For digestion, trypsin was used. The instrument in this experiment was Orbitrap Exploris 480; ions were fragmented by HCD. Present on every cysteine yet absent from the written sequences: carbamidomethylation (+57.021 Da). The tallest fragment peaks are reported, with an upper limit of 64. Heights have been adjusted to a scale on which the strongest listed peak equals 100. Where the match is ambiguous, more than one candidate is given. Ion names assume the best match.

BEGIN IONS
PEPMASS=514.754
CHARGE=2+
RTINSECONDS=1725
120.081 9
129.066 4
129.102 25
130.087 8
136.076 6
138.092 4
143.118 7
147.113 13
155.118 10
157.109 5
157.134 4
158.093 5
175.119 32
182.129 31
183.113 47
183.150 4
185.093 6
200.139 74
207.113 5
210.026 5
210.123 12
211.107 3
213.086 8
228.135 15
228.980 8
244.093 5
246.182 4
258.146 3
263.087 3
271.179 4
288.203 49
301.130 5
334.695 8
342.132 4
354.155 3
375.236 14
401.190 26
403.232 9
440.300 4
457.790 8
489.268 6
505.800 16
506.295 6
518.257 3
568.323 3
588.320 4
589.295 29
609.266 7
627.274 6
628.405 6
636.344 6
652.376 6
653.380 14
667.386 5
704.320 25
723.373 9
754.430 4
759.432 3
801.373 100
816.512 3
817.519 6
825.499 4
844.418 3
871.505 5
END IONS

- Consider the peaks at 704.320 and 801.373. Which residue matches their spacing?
  The spacing of 97.053 matches proline (P), whose residue mass is 97.053.

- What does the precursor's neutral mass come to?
  Using (m/z − 1.00728) × 2, the mass is 1027.493 Da.

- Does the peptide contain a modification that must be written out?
  None to report.

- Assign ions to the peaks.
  {"y7": 801.373, "a2": 200.139, "y2": 288.203, "y1": 175.119, "y5": 589.295, "y7++": 401.190, "y6": 704.320, "b2": 228.135, "b2-H2O": 210.123, "y3": 403.232, "PD internal": 213.086, "PD-CO internal": 185.093, "y1-NH3": 158.093, "y1-H2O": 157.109, "y2-NH3": 271.179, "y4": 518.257, "b2-NH3": 211.107}

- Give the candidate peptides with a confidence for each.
  QVPDADDLR [99%]

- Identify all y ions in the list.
  y1, y2, y3, y4, y5, y6 and y7.

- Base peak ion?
  That's y7 at m/z 801.373, in other words the last 7 residues (PDADDLR), charge 1+.

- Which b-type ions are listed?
  b2.